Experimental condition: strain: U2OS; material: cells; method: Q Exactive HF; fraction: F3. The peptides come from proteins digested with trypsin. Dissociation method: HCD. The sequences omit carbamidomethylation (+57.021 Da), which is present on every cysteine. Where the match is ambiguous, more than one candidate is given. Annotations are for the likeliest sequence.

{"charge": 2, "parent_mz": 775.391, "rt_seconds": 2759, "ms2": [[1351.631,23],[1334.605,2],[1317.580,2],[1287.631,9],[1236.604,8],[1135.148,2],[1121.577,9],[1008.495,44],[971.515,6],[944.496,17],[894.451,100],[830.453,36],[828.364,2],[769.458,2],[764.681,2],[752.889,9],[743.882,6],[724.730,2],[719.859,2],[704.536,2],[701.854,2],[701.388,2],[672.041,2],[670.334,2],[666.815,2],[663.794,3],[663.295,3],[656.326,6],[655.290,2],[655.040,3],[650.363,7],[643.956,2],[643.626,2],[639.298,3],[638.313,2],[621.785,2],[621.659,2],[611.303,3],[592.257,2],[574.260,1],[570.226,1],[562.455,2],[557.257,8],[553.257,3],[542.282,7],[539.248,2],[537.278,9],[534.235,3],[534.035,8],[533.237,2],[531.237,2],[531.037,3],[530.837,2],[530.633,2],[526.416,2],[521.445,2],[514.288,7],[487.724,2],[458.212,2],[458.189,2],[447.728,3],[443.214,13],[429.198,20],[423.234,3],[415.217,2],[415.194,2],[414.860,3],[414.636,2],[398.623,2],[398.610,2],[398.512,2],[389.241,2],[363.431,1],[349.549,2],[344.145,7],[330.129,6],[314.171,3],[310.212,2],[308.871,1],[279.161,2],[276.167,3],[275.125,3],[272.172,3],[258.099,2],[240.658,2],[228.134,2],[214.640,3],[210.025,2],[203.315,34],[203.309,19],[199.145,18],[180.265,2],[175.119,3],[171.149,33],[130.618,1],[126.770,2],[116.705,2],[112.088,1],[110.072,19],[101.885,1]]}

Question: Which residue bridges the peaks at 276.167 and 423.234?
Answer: The spacing comes out at 147.067. That corresponds to phenylalanine (F), residue mass 147.068.

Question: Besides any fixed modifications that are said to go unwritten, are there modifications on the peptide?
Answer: Reportable modification: yes; oxidation on M8.

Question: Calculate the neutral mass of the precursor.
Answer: Using (m/z − 1.00728) × 2, the mass is 1548.767 Da.

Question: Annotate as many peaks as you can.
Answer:
175.119	y1 +R
276.167	y2 +T
423.234	y3 +F
537.278	y4 +N
650.363	y5 +L
894.451	y7 +PM(ox)
447.728	y7++
1008.495	y8 +N
1121.577	y9 +L
1236.604	y10 +D
1351.631	y11 +D
199.145	b2 +VV
314.171	b3 +D
429.198	b4 +D
542.282	b5 +L
656.326	b6 +N
830.453	y7-CH4SO
944.496	y8-CH4SO
1287.631	y11-CH4SO
1334.605	y11-NH3
638.313	b6-H2O
639.298	b6-NH3
171.149	a2
514.288	a5
228.134	LN internal
330.129	VDD internal
344.145	DDL internal
443.214	VDDL internal
458.189	DDLN internal
112.088	imm R-NH3

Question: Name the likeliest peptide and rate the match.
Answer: VVDDLNPM(ox)LNFTR
Reliability: confident

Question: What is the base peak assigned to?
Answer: Peak m/z 894.451 -> y7: the last 7 residues (PMLNFTR), charge 1+.

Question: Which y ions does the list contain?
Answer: y1, y2, y3, y4, y5, y7, y8, y9, y10 and y11.